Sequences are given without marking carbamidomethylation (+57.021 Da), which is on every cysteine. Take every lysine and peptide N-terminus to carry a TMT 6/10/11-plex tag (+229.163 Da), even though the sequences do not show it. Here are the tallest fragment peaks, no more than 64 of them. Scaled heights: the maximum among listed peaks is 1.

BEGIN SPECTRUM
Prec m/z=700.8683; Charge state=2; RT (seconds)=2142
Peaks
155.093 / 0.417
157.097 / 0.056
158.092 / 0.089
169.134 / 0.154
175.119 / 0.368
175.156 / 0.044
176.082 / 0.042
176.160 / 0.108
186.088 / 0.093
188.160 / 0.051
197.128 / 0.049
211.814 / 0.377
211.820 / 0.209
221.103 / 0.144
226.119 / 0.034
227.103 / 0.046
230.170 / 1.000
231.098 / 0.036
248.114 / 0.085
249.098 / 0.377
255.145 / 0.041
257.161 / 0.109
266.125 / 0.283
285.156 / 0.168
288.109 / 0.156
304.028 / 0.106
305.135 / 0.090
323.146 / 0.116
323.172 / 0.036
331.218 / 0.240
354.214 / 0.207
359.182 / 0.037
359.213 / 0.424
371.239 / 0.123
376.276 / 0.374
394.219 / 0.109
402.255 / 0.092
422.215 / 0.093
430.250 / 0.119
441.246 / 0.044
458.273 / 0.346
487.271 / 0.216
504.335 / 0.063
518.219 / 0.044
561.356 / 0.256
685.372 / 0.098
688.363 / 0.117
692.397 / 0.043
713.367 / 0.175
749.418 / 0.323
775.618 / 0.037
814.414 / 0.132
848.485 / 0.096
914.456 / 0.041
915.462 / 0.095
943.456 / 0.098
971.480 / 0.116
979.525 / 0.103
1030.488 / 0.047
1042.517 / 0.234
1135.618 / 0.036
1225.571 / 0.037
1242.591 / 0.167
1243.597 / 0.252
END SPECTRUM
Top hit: EAGPETESPVR
Confidence in the match: strong
Formula: C56[13C]4H98N15[15N]O22; Precursor error: +5.3 ppm; Share of listed intensity explained: 48%; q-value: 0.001; From protein: Peptidyl-prolyl cis-trans isomerase FKBP11 (Fkbp11, Q9D1M7); Precursor neutral mass: 1399.722 Da; Cleavage: one end was not made by the enzyme
Ion assignments:
y1-NH3: 158.092
y1: 175.119
internal-AGP: 226.119
tag ion: 230.170
y2-NH3: 257.161
y5-H2O²⁺: 285.156
a1: 331.218
y3-NH3: 354.214
b1: 359.213
y3: 371.239
a2: 402.255
b2: 430.250
y4-NH3: 441.246
y4: 458.273
b3: 487.271
a5: 685.372
y6: 688.363
b5: 713.367
b6: 814.414
y8: 914.456
a7: 915.462
b7: 943.456
y9: 971.480
b8: 1030.488
y10: 1042.517

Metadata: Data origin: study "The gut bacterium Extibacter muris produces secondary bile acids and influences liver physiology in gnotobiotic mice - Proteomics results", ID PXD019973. The sample comes from Mus musculus. Sample details: material: liver. Digestion of the proteins employed trypsin. Acquisition instrument: Q Exactive HF.